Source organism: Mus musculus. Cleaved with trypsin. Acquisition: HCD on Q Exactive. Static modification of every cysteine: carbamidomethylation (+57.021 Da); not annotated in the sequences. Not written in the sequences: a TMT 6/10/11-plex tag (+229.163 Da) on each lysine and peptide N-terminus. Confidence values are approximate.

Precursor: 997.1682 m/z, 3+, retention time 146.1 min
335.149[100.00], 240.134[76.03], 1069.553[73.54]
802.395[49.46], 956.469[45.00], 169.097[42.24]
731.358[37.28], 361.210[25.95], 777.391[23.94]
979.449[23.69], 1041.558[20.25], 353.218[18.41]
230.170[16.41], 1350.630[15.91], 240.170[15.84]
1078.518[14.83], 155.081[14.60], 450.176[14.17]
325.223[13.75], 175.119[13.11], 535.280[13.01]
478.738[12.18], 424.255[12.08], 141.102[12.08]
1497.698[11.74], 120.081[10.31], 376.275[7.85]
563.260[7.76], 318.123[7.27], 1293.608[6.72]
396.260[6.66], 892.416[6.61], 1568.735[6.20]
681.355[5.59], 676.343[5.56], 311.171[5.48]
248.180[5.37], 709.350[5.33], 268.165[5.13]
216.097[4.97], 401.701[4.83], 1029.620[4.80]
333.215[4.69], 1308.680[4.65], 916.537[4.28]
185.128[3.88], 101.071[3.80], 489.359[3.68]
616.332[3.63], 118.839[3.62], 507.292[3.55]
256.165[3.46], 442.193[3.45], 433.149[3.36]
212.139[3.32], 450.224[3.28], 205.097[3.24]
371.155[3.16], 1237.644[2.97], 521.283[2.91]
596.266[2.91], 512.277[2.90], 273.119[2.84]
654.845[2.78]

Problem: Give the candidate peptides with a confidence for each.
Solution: {"MPGTDAPGIPAALAFGSQVSDTLLDCR": 0.99}

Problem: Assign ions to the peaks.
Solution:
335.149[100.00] y2, 240.134[76.03] int PAA, 1069.553[73.54] b9
802.395[49.46] b6, 956.469[45.00] b8, 169.097[42.24] int AP
731.358[37.28] b5, 361.210[25.95] b1, 777.391[23.94] y6
979.449[23.69] y8, 1041.558[20.25] a9, 353.218[18.41] int IPAA
230.170[16.41] cleaved tag, 1350.630[15.91] y12, 240.170[15.84] ?
1078.518[14.83] y9, 155.081[14.60] int PG, 450.176[14.17] y3
325.223[13.75] ?, 175.119[13.11] y1, 535.280[13.01] ?
478.738[12.18] ?, 424.255[12.08] int PAALA, 141.102[12.08] int AP-CO
1497.698[11.74] y13, 120.081[10.31] imm. F, 376.275[7.85] ?
563.260[7.76] y4, 318.123[7.27] y2-NH3, 1293.608[6.72] y11
396.260[6.66] ?, 892.416[6.61] y7, 1568.735[6.20] y14
681.355[5.59] ?, 676.343[5.56] y5, 311.171[5.48] ?
248.180[5.37] ?, 709.350[5.33] ?, 268.165[5.13] int PGI
216.097[4.97] int SQ, 401.701[4.83] ?, 1029.620[4.80] ?
333.215[4.69] a1, 1308.680[4.65] b12, 916.537[4.28] ?
185.128[3.88] int AL, 101.071[3.80] imm. Q, 489.359[3.68] ?
616.332[3.63] b4, 118.839[3.62] ?, 507.292[3.55] int PGIPAA
256.165[3.46] int AAL, 442.193[3.45] int PGTDA, 433.149[3.36] y3-NH3
212.139[3.32] ?, 450.224[3.28] ?, 205.097[3.24] int FG
371.155[3.16] int PGTD, 1237.644[2.97] b11, 521.283[2.91] ?
596.266[2.91] ?, 512.277[2.90] ?, 273.119[2.84] int GSQ
654.845[2.78] ?

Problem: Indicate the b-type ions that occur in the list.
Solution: b1, b4, b5, b6, b8, b9, b11 and b12.

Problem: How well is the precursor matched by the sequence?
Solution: From the calculated m/z, 997.1702, an error of -2.0 ppm follows.

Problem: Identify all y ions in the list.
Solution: y1, y2, y3, y4, y5, y6, y7, y8, y9, y11, y12, y13 and y14.